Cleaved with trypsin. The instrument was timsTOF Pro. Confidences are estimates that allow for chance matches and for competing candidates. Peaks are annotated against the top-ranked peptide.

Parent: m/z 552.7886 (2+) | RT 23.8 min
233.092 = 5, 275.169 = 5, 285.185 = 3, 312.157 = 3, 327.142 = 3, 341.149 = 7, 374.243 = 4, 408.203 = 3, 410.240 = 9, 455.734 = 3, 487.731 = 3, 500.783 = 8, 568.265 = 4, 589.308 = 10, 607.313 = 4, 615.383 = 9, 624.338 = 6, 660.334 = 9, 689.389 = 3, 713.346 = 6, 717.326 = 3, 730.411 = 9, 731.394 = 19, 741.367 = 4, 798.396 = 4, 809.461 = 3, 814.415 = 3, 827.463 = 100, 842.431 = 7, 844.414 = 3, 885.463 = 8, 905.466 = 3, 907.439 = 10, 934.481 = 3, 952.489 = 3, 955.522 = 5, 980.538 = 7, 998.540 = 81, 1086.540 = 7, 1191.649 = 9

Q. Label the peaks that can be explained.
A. y3 +AGK (275.169), y4 +V (374.243), y6 +QI (615.383), y7 +D (730.411), y8 +P (827.463), int(PDQIVA) (624.338)

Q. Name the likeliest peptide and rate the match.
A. YNPDQIVAGK
Confidence: very high, 99%

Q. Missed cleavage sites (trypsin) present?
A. No missed cleavages.

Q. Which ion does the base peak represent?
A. m/z: 827.463 | Ion: y8 | Description: the last 8 residues (PDQIVAGK), charge 1+

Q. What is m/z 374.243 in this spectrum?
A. At m/z 374.243 the ion is y4, which denotes the last 4 residues (VAGK), charge 1+.